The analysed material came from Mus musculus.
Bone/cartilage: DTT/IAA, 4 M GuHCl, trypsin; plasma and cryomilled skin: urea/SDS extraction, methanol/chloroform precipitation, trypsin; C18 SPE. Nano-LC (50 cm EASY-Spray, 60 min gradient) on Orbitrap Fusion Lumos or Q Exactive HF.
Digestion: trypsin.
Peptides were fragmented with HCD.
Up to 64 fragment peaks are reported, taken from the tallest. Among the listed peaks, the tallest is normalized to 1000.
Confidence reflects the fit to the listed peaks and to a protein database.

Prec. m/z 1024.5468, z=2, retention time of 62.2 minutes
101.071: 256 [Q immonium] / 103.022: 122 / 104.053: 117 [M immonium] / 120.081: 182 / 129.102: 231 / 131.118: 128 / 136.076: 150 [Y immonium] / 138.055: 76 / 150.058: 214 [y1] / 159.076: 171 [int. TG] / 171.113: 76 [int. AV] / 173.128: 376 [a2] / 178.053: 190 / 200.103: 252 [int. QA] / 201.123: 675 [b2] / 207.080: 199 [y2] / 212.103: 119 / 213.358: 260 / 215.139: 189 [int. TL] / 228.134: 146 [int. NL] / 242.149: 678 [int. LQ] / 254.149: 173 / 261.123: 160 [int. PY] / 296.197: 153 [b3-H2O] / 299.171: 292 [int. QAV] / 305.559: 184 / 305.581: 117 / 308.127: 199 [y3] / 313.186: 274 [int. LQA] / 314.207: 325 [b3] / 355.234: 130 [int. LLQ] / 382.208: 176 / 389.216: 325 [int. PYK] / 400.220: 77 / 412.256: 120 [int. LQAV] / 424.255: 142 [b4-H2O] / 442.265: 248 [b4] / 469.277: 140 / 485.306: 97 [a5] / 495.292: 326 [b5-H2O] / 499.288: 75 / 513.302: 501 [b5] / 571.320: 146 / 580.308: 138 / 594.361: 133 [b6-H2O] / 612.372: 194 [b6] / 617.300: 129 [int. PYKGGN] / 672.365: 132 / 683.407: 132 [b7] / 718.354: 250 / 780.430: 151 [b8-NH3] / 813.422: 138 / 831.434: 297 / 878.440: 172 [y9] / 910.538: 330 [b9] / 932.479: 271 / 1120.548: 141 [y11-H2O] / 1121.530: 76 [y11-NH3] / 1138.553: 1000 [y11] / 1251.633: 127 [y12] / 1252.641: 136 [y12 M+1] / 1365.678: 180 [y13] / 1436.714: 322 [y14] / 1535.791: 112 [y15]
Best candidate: SLLQAVANLPYKGGNTLTGM (confidence 99%)
PTMs: none
Elemental formula: C90H150N24O28S
Theoretical neutral mass: 2047.0772 Da
Bond coverage: 12 of 19
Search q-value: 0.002
Protein match: Collagen alpha-1(XII) chain (Col12a1, Q60847)
Protein's organism: Mus musculus
Termini: one end was not made by the enzyme